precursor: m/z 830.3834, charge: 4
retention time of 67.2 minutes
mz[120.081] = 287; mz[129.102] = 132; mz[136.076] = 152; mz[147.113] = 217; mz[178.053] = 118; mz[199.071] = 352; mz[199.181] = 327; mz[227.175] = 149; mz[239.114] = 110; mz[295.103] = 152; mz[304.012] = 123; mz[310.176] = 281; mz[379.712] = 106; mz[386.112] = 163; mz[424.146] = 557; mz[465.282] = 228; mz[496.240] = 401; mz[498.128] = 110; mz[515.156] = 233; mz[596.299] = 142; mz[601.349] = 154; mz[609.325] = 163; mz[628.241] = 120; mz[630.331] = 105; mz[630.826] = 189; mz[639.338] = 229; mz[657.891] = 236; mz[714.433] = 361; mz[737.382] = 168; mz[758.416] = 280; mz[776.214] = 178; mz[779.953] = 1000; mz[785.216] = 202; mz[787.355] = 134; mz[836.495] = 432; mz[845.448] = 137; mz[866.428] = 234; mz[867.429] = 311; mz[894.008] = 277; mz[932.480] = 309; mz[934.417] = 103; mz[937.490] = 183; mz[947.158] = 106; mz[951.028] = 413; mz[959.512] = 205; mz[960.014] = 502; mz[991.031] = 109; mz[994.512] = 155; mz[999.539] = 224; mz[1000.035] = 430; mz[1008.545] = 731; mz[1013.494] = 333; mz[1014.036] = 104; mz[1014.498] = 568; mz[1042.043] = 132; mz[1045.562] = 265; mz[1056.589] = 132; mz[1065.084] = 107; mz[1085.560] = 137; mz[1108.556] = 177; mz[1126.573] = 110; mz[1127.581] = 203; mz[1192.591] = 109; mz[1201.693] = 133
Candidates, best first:
1) HGAVMYQFFC(+57.02)PAMQVEETQGLSASTIC(+57.02)QK: 60%
Observed mass: 3317.504 Da
Marked peaks:
- y1, 147.11
- y11, 1192.59
- b5, 496.24
- b7, 787.36
- b8, 934.42
- y1-H2O, 129.10
- Imm-F, 120.08
- Imm-Y, 136.08
Likely co-fragmented peptide: QNC(+57.02)ELFEQLGEYK [z=2] - y2 310.18, y5 609.33, y6 737.38, y7 866.43, y8 1013.49, y9 1126.57

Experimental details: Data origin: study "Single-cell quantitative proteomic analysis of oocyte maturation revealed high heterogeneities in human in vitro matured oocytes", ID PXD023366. Taxon: Homo sapiens. Sample details: material: oocyte (single cell); time: germinal vesicle stage; treatment: none (immature). Protease used: trypsin. The measurements used Q Exactive HF as the mass spectrometer and HCD for fragmentation.